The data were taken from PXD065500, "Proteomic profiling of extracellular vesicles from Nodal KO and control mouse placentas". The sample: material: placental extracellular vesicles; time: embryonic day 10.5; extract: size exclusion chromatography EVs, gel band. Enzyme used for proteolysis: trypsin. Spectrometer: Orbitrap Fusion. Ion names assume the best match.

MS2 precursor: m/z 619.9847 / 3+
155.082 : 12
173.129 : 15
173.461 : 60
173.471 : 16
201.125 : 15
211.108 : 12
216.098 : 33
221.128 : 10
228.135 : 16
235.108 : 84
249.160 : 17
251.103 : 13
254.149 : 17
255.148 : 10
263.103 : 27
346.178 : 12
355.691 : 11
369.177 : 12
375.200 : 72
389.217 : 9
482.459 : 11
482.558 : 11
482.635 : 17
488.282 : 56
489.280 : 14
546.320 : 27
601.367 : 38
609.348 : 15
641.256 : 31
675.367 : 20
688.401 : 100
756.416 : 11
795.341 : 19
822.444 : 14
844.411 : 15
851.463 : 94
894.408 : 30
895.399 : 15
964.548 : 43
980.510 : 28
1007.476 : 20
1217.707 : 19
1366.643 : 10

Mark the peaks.
y4 = 375.200, y5 = 488.282, y6 = 601.367, y7 = 688.401, y8 = 851.463, y9 = 964.548, y12 = 1217.707, y12 2+ = 609.348, b2 = 263.103, b5 = 641.256, b7 = 795.341, b8 = 894.408, b9 = 1007.476, a2 = 235.108, internal-PG = 155.082, internal-SL-CO = 173.129, internal-SL = 201.125, internal-SQ = 216.098, internal-LGG = 228.135, internal-YS = 251.103, internal-PGV = 254.149, y5 M+1 = 489.280, b8 M+1 = 895.399

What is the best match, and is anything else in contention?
{"DFSQYPGVLYSLLGGNK": "confident"}

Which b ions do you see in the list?
b2, b5, b7, b8 and b9.

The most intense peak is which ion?
Ion: y7. m/z: 688.401. Corresponds to the last 7 residues (SLLGGNK), charge 1+.

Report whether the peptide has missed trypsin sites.
No site was missed.